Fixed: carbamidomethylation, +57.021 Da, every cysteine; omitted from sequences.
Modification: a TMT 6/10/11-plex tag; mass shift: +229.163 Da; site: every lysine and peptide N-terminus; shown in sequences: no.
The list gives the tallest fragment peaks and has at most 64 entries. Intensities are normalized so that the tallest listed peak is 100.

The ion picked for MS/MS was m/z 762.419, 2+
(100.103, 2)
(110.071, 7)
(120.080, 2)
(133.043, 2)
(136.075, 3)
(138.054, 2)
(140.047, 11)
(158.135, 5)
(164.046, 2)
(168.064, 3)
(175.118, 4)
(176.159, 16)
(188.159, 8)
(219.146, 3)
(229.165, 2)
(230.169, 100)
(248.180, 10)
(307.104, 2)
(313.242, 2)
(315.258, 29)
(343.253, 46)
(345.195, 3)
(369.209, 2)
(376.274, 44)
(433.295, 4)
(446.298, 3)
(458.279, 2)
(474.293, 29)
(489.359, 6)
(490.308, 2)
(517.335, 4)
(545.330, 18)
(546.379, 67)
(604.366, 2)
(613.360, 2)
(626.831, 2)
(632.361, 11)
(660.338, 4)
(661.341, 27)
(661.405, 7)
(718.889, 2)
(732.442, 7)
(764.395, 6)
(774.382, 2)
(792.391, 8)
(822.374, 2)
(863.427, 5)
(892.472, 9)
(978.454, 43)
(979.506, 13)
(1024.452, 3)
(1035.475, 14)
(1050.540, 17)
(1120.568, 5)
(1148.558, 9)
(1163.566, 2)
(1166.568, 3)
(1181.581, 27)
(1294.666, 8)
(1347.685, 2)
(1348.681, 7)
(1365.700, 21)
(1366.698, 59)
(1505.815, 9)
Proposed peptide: IMASCADGIK
Reliability: almost certain, 99%
Lower-ranked matches: none found
Intensity explained: 68%
Cleavages seen: 9 of 9
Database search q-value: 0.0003
Protein: Aldehyde dehydrogenase domain-containing protein (NEMVEDRAFT_v1g192075, A7SPJ4)
Residues: 212-221
Observed mass: 1522.823 Da
Annotated peaks: 133.04 -> imm. C(cam), 230.17 -> cleaved tag, 315.26 -> a1, 343.25 -> b1, 376.27 -> y1, 446.30 -> a2, 474.29 -> b2, 489.36 -> y2, 517.34 -> a3, 545.33 -> b3, 546.38 -> y3, 604.37 -> a4, 632.36 -> b4, 661.41 -> y4, 732.44 -> y5, 764.40 -> a5, 774.38 -> b5-18, 792.39 -> b5, 863.43 -> b6, 892.47 -> y6, 978.45 -> b7, 979.51 -> y7, 1035.48 -> b8, 1050.54 -> y8, 1120.57 -> a9, 1148.56 -> b9, 1163.57 -> y9-18, 1181.58 -> y9

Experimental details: Sample organism: Nematostella vectensis. Recorded for this sample: material: decellularized mesoglea (extracellular matrix). The proteins were cleaved with trypsin. Acquisition instrument: Q Exactive.